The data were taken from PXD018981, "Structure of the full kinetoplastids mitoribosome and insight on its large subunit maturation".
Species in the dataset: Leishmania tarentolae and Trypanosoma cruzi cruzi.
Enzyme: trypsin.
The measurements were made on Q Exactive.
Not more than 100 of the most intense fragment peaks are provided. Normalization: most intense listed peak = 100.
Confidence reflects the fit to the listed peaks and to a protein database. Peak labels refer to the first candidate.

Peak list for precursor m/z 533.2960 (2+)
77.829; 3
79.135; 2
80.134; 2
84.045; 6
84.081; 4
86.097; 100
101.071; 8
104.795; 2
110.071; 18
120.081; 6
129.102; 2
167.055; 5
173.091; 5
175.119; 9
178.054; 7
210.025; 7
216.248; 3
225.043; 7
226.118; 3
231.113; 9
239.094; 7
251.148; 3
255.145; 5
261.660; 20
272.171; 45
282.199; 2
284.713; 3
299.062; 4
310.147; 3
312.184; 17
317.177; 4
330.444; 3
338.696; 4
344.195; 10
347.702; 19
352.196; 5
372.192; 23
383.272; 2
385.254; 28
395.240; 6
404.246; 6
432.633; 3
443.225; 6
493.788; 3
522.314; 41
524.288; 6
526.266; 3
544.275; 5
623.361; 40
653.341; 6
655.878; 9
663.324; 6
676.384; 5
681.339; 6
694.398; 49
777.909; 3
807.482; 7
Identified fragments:
a1	84.05
imm(L/I)	86.10
imm(Q)	101.07
imm(H)	110.07
imm(F)	120.08
int AT	173.09
y1	175.12
a2	231.11
int HL	251.15
y2-NH3	255.15
y4(2+)	261.66
y2	272.17
y5(2+)	312.18
y6-H2O(2+)	338.70
a3	344.20
y6(2+)	347.70
int THL	352.20
b3	372.19
y3	385.25
y7-H2O(2+)	395.24
y7(2+)	404.25
b4	443.23
y4	522.31
p-H2O(2+)	524.29
b5-H2O	526.27
b5	544.28
y5	623.36
a6	653.34
b6-H2O	663.32
y6-H2O	676.38
b6	681.34
y6	694.40
y7	807.48
Sequence: (pyro)-QFLATHLPR
P(correct): 50%
Could also be: (pyro)-QFIATHLPR 50%
Precursor neutral mass: 1064.577 Da